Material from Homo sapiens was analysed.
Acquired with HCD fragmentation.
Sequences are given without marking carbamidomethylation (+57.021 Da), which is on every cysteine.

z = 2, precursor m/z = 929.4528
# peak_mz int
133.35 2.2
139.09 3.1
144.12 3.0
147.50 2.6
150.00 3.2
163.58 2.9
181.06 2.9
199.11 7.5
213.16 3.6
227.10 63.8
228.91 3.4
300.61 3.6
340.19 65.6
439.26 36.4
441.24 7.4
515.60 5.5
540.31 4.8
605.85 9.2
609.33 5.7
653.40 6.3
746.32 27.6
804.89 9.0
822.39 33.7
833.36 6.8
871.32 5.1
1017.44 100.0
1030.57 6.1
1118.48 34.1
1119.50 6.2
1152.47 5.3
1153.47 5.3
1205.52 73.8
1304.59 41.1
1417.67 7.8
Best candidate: LTPEIVSTPSSPEEEDK (99%)
Mods: none
Molecular formula: C79H128N18O33
Calculated monoisotopic mass: 1856.8891 Da
Share of listed intensity explained: 85%
Protein: UBX domain-containing protein 2B (UBXN2B, Q14CS0)
Measured neutral mass: 1856.891 Da
Stretches of unproven order: L1-T2, P3-E4, P9-S10, P12-K17
Interpreted peaks: 199.11 = int TP | 213.16 = int IV | 227.10 = int PE | 340.19 = int PEI | 439.26 = int PEIV | 441.24 = b4 | 653.40 = b6 | 746.32 = y6 | 822.39 = y15^2 | 833.36 = y7 | 1017.44 = y9 | 1118.48 = y10 | 1205.52 = y11 | 1304.59 = y12 | 1417.67 = y13